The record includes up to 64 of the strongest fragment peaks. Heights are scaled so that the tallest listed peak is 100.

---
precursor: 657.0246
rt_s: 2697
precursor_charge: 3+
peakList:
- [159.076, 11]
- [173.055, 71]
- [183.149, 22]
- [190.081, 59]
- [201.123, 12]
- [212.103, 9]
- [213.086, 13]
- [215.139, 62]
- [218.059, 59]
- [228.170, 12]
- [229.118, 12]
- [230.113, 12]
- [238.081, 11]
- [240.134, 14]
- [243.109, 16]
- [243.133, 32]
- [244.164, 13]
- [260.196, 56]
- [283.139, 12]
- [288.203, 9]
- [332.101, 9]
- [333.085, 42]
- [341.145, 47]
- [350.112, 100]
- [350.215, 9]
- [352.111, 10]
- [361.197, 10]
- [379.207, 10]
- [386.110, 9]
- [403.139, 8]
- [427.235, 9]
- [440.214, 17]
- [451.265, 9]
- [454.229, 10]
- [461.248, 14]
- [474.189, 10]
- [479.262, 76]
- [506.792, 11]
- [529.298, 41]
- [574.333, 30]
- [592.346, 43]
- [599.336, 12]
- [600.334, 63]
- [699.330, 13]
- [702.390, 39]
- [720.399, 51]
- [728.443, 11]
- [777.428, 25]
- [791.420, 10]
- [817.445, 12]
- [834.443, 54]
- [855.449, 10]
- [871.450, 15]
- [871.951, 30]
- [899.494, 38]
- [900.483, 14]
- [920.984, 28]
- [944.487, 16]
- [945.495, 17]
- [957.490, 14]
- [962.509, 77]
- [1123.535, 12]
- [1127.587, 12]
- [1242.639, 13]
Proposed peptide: KVELEKDDLGNKPQDIK - 99%
Molecular formula: C85H145N23O30
Share of listed intensity explained: 19%
Cleavages seen: 9 of 16
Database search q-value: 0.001
Labelled peaks: 260.196 is y2, 600.334 is y5, 899.494 is y8, 506.792 is y9^2+, 1242.639 is y11, 871.450 is y15^2+, 920.984 is y16^2+, 228.170 is b2, 599.336 is b5, 957.490 is b8, 1127.587 is b10, 871.951 is y15^2+ isotope

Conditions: The peptides result from digestion with trypsin. Measured on Q Exactive.